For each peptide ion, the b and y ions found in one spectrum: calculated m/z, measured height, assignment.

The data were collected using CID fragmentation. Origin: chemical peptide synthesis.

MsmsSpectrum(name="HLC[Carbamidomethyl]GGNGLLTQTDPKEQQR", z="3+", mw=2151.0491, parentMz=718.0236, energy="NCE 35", moz=[393.217,785.426,672.349,871.445,684.322,1367.637,809.372,688.374,512.256,560.279,615.807,251.150,639.267,922.456,501.254,900.453,431.236,1001.501,814.424,757.402,525.224,861.417,1008.002,303.178,925.447,468.202,732.849,344.690,989.476,1151.563,576.285,411.181,1129.560,1023.504,1252.610,263.116,405.190,1343.691,565.283,216.122,320.137,206.094], relInt=[100,58,47,46,35,31,30,25,22,22,22,21,21,19,17,15,15,14,12,9,9,9,9,9,9,7,7,7,7,6,5,5,5,5,3,2,2,2,1,1,1,1], annotation=["y6²⁺","y6","y11²⁺","y16²⁺","b13²⁺","b13","b8","y5","b10²⁺","y4","y10²⁺","b2","b6","b9","y8²⁺","y7","y3","y8","y14²⁺","y13²⁺","b5","b16²⁺","y18²⁺","y2","b17²⁺","b4","b14²⁺","y5²⁺","b18²⁺","b11","b11²⁺","b3","y9","b10","b12","b5²⁺","b8²⁺","y11","y9²⁺","y3²⁺","b6²⁺","b3²⁺"])

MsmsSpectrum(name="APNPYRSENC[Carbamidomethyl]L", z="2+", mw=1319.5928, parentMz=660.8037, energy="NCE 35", moz=[1038.467,625.285,595.256,576.759,519.737,1152.510,1029.475,699.357,458.220,915.432,292.133,778.351,622.250,406.175,515.241,283.140,941.415,543.256,786.389,535.218,1189.505,471.211,393.698,380.193,1249.563], relInt=[100,71,48,43,29,22,21,19,18,15,13,11,10,9,7,7,6,4,4,3,2,2,1,1,1], annotation=["y8","y10²⁺","b10²⁺","y9²⁺","y8²⁺","y9","b9","b6","b8²⁺","b8","y2","y6","y5","y3","b9²⁺","b3","y7","b5","b7","y4","b10","y7²⁺","b7²⁺","b4","y10"])

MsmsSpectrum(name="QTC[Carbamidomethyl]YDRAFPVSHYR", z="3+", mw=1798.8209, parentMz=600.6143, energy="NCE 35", moz=[758.394,379.701,785.865,562.273,566.804,705.849,661.342,521.724,570.251,624.318,475.241,453.235,1042.441,836.388,338.182,813.362,553.208,895.373,281.640,905.463,448.190,331.174,175.119,390.144,668.234,230.114,488.754,976.500,663.301,412.671,619.785,238.124,731.830,824.336,1325.594], relInt=[100,72,45,41,32,18,16,12,10,10,10,8,7,6,5,4,3,3,3,3,3,2,2,2,2,2,2,2,2,2,1,1,1,1,1], annotation=["y6","y6²⁺","y12²⁺","y4","y9²⁺","y11²⁺","y5","b8²⁺","b9²⁺","y10²⁺","y3","y7²⁺","b8","y13²⁺","y2","b13²⁺","b4","b7","y4²⁺","y7","b7²⁺","y5²⁺","y1","b3","b5","b2","y8²⁺","y8","b11²⁺","b6²⁺","b10²⁺","y3²⁺","b12²⁺","b6","b11"])

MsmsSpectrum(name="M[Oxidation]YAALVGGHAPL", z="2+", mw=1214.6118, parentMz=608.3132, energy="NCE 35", moz=[551.294,665.333,650.362,987.472,834.483,763.446,905.520,566.264,542.766,382.143,382.227,311.106,494.239,494.272,229.155,453.180,453.264,916.435,722.354,300.192,437.251,458.721,1068.584,779.376,1084.524,417.745,325.685], relInt=[100,61,54,53,49,38,37,34,34,29,29,29,27,27,25,23,23,16,11,8,4,3,2,2,1,1,1], annotation=["y6","b6","y7","b10","y9","y8","y10","b5","b11²⁺","b3","y8²⁺","b2","b10²⁺","y5","y2","b4","y10²⁺","b9","b7","y3","y4","b9²⁺","y11","b8","b11","y9²⁺","y7²⁺"])

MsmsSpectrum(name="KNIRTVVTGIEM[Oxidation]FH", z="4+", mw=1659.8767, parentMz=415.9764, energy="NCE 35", moz=[485.296,579.223,541.838,290.115,450.181,404.575,406.261,303.145,361.561,156.077,346.657,456.785,606.359,375.168,511.601,502.610,512.330,356.229,225.594,435.892,304.859,473.587,425.692,356.727,679.877,749.329,171.448,575.284,243.145,692.307,475.226,256.669,613.378,271.176,307.193,712.446,205.131,653.335,238.154,969.584,811.515,850.376,152.076,949.445,122.076,753.411], relInt=[100,42,41,16,14,11,7,6,6,5,5,3,3,3,2,2,1,1,1,1,1,1,1,1,1,1,1,1,1,1,1,1,1,1,1,1,1,1,1,1,1,1,1,1,1,1], annotation=["b9²⁺","y4","b10²⁺","y4²⁺","y3","b11³⁺","b7²⁺","y2","b10³⁺","y1","y5²⁺","b8²⁺","b11²⁺","y6²⁺","y13³⁺","b13³⁺","b4","b3","y3²⁺","y11³⁺","b8³⁺","y12³⁺","y7²⁺","b6²⁺","b12²⁺","y6","b4³⁺","y10²⁺","b2","y5","y8²⁺","b4²⁺","b5","b7³⁺","b5²⁺","b6","b5³⁺","y11²⁺","b6³⁺","b9","b7","y7","y2²⁺","y8","b2²⁺","b13²⁺"])

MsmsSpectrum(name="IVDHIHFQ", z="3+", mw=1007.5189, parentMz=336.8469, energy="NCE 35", moz=[448.225,398.690,431.732,294.145,358.198,213.160,147.076,431.204,341.177,544.288,233.126,465.246,715.389,272.648,578.330,289.668,681.347,216.106,796.374], relInt=[100,46,14,12,12,6,5,3,3,2,2,1,1,1,1,1,1,1,1], annotation=["y7²⁺","y6²⁺","b7²⁺","y2","b6²⁺","b2","y1","y3","y5²⁺","y4","b4²⁺","b4","b6","y4²⁺","b5","b5²⁺","y5","y3²⁺","y6"])